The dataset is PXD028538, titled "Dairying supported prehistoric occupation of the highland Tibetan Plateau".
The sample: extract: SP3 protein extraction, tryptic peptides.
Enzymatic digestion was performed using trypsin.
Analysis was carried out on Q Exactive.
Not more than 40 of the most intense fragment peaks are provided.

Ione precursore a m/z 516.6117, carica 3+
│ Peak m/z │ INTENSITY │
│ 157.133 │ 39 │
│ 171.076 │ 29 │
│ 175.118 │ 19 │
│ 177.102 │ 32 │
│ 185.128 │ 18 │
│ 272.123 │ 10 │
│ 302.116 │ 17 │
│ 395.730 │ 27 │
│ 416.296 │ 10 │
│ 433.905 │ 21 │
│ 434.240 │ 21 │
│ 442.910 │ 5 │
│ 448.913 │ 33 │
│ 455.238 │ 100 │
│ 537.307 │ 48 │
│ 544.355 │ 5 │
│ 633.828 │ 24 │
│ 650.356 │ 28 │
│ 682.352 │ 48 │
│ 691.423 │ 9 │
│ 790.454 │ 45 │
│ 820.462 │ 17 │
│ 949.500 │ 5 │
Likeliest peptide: IAPGM[Oxidation]LEEFQIKR [confident, 98%]
PTMs: oxidation on M5 | Calculated mass: 1546.8177 Da | Intensity explained: 56% | Backbone bonds with an ion: 8 of 12
Annotated peaks: 157.133 -> a2, 175.118 -> y1, 185.128 -> b2, 302.116 -> int(PGM[Oxidation]), 416.296 -> y3, 455.238 -> y11(3+), 544.355 -> y4, 633.828 -> y10(2+), 650.356 -> y11-CH4SO(2+), 682.352 -> y11(2+), 691.423 -> y5, 820.462 -> y6, 949.500 -> y7